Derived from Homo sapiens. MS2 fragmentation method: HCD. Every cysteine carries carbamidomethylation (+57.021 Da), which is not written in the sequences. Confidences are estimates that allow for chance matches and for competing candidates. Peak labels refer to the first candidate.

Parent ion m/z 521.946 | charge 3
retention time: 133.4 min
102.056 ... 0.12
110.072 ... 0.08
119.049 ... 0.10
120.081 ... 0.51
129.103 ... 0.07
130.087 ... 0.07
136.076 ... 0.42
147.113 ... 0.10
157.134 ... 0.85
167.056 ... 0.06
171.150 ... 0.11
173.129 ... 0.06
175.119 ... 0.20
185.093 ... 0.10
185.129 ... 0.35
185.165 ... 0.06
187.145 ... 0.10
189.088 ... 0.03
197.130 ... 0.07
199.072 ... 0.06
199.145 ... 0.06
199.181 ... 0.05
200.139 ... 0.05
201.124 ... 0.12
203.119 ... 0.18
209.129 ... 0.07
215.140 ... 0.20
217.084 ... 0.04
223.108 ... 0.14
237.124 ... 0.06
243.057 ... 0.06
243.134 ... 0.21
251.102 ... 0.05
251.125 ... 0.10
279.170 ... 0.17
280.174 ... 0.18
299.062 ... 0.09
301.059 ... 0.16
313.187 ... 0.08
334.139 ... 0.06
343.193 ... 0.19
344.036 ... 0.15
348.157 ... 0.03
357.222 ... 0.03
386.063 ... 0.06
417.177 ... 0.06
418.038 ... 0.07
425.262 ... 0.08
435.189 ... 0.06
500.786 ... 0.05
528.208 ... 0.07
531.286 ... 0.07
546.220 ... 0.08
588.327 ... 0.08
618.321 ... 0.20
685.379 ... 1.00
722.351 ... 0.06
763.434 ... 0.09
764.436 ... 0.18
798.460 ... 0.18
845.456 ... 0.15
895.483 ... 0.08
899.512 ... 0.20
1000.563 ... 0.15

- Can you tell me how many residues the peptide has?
  Length: 13 residues.

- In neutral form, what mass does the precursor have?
  1562.816 Da, found by subtracting 1.00728 from the m/z and multiplying the difference by 3.

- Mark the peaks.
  {"175.119": "y1", "425.262": "y3", "588.327": "y4", "685.379": "y5", "343.193": "y5^2+", "798.460": "y6", "899.512": "y7", "1000.563": "y8", "500.786": "y8^2+", "185.129": "b2", "157.134": "a2", "187.145": "internal TL-CO", "189.088": "internal ES-CO", "197.130": "internal TL-H2O", "199.072": "internal ES-H2O", "215.140": "internal TL", "217.084": "internal ES", "223.108": "internal SY-CO", "243.134": "internal LE", "251.102": "internal SY", "102.056": "immonium E", "110.072": "immonium H", "136.076": "immonium Y"}

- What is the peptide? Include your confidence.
  ALESYTTLPYHLR
Probability correct: 99%

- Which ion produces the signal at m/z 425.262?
  Assignment for m/z 425.262: y3, i.e. the last 3 residues (HLR), charge 1+.

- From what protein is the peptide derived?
  Hydroxyacid-oxoacid transhydrogenase, mitochondrial (ADHFE1, Q8IWW8), residues 247 to 259.